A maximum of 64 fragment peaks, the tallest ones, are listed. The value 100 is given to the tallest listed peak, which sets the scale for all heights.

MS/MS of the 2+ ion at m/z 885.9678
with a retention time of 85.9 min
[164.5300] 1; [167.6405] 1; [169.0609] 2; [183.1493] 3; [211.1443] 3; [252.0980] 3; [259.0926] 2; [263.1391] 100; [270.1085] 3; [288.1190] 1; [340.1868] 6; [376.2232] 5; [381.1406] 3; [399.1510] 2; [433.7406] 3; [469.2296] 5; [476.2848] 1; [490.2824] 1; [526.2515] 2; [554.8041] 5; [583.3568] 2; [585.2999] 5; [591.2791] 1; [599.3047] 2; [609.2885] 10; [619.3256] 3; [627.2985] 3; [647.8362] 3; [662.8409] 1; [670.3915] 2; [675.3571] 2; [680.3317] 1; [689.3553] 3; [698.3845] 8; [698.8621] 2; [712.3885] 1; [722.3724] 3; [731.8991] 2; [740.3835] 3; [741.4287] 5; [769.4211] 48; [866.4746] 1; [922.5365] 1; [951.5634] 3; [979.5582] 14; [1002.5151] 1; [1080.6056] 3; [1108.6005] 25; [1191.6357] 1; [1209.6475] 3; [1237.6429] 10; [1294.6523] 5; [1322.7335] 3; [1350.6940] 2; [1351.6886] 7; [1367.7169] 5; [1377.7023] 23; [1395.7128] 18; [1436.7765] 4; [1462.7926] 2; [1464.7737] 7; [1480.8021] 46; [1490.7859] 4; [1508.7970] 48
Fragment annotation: [(263.1391, "y2 +PF"), (376.2232, "y3 +L"), (1002.5151, "y9"), (585.2999, "b5"), (698.3845, "b6 +I"), (769.4211, "b7 +A"), (866.4746, "b8 +P"), (433.7406, "b8 2+"), (979.5582, "b9 +L"), (490.2824, "b9 2+"), (1108.6005, "b10 +E"), (554.8041, "b10 2+"), (1237.6429, "b11 +E"), (619.3256, "b11 2+"), (647.8362, "b12 2+ +G"), (1395.7128, "b13 +T"), (1508.7970, "b14 +L"), (169.0609, "b2-H2O"), (1377.7023, "b13-H2O"), (689.3553, "b13-H2O 2+"), (1490.7859, "b14-H2O"), (670.3915, "a6"), (741.4287, "a7"), (951.5634, "a9"), (1080.6056, "a10"), (1209.6475, "a11"), (1367.7169, "a13"), (1480.8021, "a14"), (183.1493, "int. PL-CO"), (211.1443, "int. PL"), (259.0926, "int. EE"), (270.1085, "int. EGT-H2O"), (288.1190, "int. EGT"), (340.1868, "int. PLE"), (469.2296, "int. PLEE"), (526.2515, "int. PLEEG"), (627.2985, "int. PLEEGT")]
Assignment: ADIERIAPLEEGTLPF
ID confidence: 0.99
Molecular formula: C80H127N19O26 | Monoisotopic mass: 1769.9200 Da | Precursor error: +0.6 ppm | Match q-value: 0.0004 | Protein match: Electrogenic aspartate/glutamate antiporter SLC25A13, mitochondrial (SLC25A13, Q9UJS0) | Protein positions: 288-303 | Organism: Homo sapiens

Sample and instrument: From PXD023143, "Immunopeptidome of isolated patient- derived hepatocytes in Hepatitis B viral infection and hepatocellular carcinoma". Source organism: Homo sapiens. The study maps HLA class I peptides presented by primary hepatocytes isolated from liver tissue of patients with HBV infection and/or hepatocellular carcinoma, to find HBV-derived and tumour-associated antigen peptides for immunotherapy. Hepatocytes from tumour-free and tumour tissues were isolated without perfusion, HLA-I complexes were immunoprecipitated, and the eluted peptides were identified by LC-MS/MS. Recorded for this sample: extract: HLA-I bound peptides (immunoprecipitation). The spectra come from peptides that were not subjected to protease digestion. The measurements used Orbitrap Fusion Lumos as the mass spectrometer and HCD for fragmentation.